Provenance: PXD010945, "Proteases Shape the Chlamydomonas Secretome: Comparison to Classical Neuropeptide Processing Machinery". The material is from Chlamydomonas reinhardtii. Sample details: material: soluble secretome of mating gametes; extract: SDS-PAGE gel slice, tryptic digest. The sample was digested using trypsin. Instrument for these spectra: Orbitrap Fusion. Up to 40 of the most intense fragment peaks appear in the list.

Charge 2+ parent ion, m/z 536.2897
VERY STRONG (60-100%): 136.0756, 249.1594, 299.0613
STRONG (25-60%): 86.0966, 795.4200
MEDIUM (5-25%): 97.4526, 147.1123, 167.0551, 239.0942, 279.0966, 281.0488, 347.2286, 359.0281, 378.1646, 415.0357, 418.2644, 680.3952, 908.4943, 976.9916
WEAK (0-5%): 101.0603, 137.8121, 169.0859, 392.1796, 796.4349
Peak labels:
* 147.1123 = y1
* 347.2286 = y3
* 418.2644 = y4
* 680.3952 = y6
* 795.4200 = y7
* 392.1796 = b3
* 249.1594 = a2
* 279.0966 = internal DY
* 378.1646 = internal DYV
* 86.0966 = imm L/I
* 136.0756 = imm Y
Call: YIDYVASLK
Confidence: confident, 99%
Modifications: none; Chemical formula: C51H78N10O15; Error: +0.0 ppm; Explained intensity: 61%; Backbone bonds with an ion: 5 of 8; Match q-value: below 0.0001; Species: Chlamydomonas reinhardtii; Order taken from the database: Y1-I2, Y4-V5, S7-L8